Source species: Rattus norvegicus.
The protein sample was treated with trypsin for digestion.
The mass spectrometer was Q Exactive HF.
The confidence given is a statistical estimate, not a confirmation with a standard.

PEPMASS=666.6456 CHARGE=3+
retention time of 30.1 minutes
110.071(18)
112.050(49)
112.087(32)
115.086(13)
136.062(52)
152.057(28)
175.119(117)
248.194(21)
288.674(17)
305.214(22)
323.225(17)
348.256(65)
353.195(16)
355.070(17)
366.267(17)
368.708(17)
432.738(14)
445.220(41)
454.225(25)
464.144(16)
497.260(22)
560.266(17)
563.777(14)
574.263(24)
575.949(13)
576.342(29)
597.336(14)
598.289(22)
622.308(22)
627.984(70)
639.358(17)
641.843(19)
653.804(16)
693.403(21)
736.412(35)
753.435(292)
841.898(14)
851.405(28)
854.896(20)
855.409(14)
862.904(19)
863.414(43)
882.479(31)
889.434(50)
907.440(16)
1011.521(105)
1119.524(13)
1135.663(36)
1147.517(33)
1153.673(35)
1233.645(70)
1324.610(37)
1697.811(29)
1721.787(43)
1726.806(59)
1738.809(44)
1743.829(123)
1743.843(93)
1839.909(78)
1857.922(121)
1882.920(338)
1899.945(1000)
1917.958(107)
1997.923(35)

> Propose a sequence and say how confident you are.
(tmtpro)-RDES(ph)DEEPPRVER
P(correct): 99%

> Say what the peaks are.
753.435  y6
175.119  y1
1011.521  y8
889.434  b5-H3PO4
863.414  b12-H3PO4^2+
445.220  b5-H3PO4^2+
1324.610  y11-H3PO4
736.412  y6-NH3
1997.923  p
1147.517  b7-H3PO4
112.087  immonium R-NH3
882.479  y7
576.342  b2
574.263  b7-H3PO4^2+
598.289  y10-H3PO4^2+
305.214  cleaved tag
497.260  y8-H2O^2+
288.674  b2^2+
368.708  y6-NH3^2+
639.358  y5-NH3
353.195  b3^2+
563.777  y9^2+
432.738  y7-H2O^2+